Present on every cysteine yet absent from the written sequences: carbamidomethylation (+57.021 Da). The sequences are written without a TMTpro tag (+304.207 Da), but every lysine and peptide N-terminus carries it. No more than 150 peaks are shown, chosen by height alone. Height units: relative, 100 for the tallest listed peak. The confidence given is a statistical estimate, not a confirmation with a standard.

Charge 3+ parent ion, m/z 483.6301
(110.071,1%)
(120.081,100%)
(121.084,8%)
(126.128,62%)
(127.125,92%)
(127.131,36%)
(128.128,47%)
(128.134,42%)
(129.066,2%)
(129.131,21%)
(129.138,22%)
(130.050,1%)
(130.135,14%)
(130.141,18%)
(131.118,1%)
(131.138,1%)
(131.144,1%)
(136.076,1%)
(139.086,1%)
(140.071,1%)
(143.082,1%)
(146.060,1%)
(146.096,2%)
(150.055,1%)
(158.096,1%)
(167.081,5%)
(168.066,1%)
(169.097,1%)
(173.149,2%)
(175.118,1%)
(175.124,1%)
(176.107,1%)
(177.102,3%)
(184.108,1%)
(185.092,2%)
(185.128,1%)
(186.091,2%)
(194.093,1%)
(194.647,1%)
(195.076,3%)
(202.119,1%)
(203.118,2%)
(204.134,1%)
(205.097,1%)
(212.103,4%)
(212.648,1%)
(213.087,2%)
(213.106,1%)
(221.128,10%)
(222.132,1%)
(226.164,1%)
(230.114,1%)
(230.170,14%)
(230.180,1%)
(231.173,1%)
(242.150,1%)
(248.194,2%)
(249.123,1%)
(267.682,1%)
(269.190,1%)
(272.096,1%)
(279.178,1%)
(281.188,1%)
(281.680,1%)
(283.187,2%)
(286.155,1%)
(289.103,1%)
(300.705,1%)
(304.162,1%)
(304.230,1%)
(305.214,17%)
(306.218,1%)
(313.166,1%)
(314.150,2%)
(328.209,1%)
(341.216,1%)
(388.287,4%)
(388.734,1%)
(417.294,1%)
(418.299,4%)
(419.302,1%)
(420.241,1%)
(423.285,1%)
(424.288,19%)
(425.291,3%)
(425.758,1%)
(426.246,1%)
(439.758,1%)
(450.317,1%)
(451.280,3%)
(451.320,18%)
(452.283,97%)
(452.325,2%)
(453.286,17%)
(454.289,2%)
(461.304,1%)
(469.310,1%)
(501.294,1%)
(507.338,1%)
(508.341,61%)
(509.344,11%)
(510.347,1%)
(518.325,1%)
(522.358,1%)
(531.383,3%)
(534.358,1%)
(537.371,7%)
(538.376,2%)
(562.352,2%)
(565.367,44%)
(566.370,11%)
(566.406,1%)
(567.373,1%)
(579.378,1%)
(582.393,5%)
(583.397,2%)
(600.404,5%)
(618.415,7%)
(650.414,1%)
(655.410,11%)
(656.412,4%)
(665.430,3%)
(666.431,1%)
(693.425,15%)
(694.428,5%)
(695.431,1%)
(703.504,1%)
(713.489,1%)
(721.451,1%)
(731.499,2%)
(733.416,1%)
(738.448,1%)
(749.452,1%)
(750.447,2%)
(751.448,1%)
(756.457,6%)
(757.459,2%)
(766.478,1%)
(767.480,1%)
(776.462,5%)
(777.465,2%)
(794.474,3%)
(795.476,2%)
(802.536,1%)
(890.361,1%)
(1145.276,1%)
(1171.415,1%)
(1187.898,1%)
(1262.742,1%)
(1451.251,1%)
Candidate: FIQTFGK (0.99)
Monoisotopic mass: 1447.8684 Da
Matched intensity: 86%
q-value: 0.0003
Measured neutral mass: 1447.868 Da
Residues the ladder does not order: none
Peak identities: 120.08 (immonium F), 121.08 (immonium F isotope), 126.13 (reporter ion), 127.13 (reporter ion), 127.13 (reporter ion), 128.13 (reporter ion), 128.13 (reporter ion), 129.13 (reporter ion), 129.14 (reporter ion), 130.14 (reporter ion), 130.14 (reporter ion), 131.14 (reporter ion), 131.14 (reporter ion), 177.10 (int FG-CO), 202.12 (int QT-CO), 205.10 (int FG), 212.10 (int QT-H2O), 213.11 (int QT-H2O isotope), 221.13 (int TF-CO), 222.13 (int TF-CO isotope), 226.16 (y1^2+), 230.11 (int QT), 242.15 (int IQ), 249.12 (int TF), 305.21 (whole tag), 306.22 (whole tag isotope), 328.21 (y3^2+), 424.29 (a1), 425.29 (a1 isotope), 451.32 (y1), 452.28 (b1), 452.33 (y1 isotope), 453.29 (b1 isotope), 454.29 (b1 2nd isotope), 508.34 (y2), 509.34 (y2 isotope), 510.35 (y2 2nd isotope), 537.37 (a2), 538.38 (a2 isotope), 565.37 (b2), 566.37 (b2 isotope), 567.37 (b2 2nd isotope), 655.41 (y3), 656.41 (y3 isotope), 665.43 (a3), 666.43 (a3 isotope), 693.43 (b3), 694.43 (b3 isotope), 695.43 (b3 2nd isotope), 738.45 (y4-H2O), 756.46 (y4), 757.46 (y4 isotope), 766.48 (a4), 767.48 (a4 isotope), 776.46 (b4-H2O), 777.47 (b4-H2O isotope), 794.47 (b4), 795.48 (b4 isotope)

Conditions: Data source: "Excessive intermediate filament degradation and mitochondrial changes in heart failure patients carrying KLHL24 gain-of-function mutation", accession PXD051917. Organism of origin: Homo sapiens. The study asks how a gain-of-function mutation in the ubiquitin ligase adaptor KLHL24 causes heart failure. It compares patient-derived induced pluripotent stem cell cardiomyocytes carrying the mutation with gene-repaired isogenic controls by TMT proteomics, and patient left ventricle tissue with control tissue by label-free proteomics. Cleavage enzyme: trypsin. Acquired on Orbitrap Exploris 480 with HCD.